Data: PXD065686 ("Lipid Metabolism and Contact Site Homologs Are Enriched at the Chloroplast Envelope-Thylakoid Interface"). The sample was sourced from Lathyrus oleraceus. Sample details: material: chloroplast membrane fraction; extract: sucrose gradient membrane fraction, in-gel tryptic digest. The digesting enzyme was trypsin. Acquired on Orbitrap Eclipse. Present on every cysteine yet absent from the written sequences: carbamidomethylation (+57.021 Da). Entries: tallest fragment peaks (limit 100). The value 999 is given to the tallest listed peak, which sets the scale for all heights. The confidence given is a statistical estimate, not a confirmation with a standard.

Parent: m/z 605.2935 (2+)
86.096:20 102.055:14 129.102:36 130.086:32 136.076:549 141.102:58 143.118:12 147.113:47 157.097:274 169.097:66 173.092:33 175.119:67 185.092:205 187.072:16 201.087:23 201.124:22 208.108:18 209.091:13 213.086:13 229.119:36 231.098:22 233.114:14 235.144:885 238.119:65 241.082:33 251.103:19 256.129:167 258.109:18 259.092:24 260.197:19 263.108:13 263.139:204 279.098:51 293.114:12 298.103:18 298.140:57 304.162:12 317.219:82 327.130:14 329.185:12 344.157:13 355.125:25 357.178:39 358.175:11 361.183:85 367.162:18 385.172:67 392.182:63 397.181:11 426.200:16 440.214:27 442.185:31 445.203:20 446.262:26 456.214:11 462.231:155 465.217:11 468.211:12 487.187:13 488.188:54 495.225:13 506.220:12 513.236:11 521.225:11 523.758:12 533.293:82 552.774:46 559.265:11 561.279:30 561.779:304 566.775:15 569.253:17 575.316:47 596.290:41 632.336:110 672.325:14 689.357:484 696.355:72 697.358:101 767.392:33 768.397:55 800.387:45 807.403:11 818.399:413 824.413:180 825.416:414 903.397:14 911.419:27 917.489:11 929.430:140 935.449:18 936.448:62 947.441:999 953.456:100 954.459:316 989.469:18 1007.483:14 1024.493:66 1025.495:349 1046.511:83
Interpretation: YVEEGGLTGER
Confidence: 99%
Modified residues: none; Elemental formula: C51H80N14O20; Mass error: +4.2 ppm; Bond coverage: 10 of 10; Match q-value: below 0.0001; Taxon: Pisum sativum; Precursor neutral mass: 1208.572 Da
Ion assignments: {"immonium L/I": 86.096, "immonium E": 102.055, "immonium Y": 136.076, "y1+": 175.119, "EG internal": 187.072, "VE-CO internal": 201.124, "VE internal": 229.119, "EE-CO internal": 231.098, "a2+": 235.144, "EE-H2O internal": 241.082, "EE internal": 259.092, "b2+": 263.139, "y2+": 304.162, "GGLT internal": 329.185, "y3-NH3+": 344.157, "EGGL internal": 357.178, "y3+": 361.183, "b3+": 392.182, "y4-NH3+": 445.203, "y4+": 462.231, "y9-H2O++": 465.217, "b4+": 521.225, "y10++": 523.758, "y5+": 575.316, "precursor-H2O++": 596.290, "y6+": 632.336, "y7-NH3+": 672.325, "y7+": 689.357, "y8-H2O+": 800.387, "y8+": 818.399, "y9-H2O+": 929.430, "y9+": 947.441, "y10+": 1046.511}
Probable second peptide in the scan: SPAEGAYSEGLK [z=2] - y1+ 147.113, b2+ 185.092, b3+ 256.129, y2+ 260.197, y3+ 317.219, b4+ 385.172, y4+ 446.262, y5+ 533.293, y6+ 696.355, y7+ 767.392, y8+ 824.413, y9+ 953.456, y10+ 1024.493